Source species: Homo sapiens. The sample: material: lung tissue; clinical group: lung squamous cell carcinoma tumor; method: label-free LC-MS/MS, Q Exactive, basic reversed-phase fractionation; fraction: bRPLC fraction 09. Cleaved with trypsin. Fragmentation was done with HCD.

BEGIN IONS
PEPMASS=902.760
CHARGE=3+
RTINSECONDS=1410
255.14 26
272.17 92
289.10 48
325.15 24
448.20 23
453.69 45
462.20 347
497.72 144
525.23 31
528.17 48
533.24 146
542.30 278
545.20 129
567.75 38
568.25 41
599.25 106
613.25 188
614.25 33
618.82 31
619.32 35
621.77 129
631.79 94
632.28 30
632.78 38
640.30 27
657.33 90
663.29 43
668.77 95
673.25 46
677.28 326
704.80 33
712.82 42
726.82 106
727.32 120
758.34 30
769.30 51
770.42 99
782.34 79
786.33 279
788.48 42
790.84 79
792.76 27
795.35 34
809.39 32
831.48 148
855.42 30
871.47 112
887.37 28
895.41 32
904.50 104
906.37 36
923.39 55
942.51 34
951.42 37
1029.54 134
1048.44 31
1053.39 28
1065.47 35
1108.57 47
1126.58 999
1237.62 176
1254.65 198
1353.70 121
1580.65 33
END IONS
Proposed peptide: [Carbamyl]-RDDDGALHAAC[Carbamidomethyl]QVQPSATLDAAQPR
Posterior probability: 99%
Modified residues: carbamylation on the N-terminus and carbamidomethylation on C11
Observed mass: 2705.258 Da
Order taken from the database: R1-D4, G5-A6, A21-Q23, P24-R25
Peak annotations: 1126.58 -> y11, 462.20 -> b8++, 677.28 -> b12++, 786.33 -> b7, 542.30 -> y5, 1254.65 -> y12, 613.25 -> b11++, 1237.62 -> y12-NH3, 533.24 -> b10++, 497.72 -> b9++, 1029.54 -> y10, 545.20 -> b4, 1353.70 -> y13, 727.32 -> b13++ M+1, 871.47 -> y8, 726.82 -> b13++, 770.42 -> y7, 668.77 -> b12-NH3++, 272.17 -> y2, 657.33 -> y6, 790.84 -> b14++, 782.34 -> b14-NH3++, 923.39 -> b8, 769.30 -> b7-NH3, 289.10 -> internal C[Carbamidomethyl]Q, 528.17 -> b4-NH3, 1108.57 -> y11-H2O, 673.25 -> b6, 453.69 -> b8-NH3++, 906.37 -> b8-NH3, 619.32 -> y12-NH3++, 1065.47 -> b10, 942.51 -> y9, 618.82 -> y12-H2O++, 1048.44 -> b10-NH3, 758.34 -> a7, 640.30 -> y6-NH3, 255.14 -> y2-NH3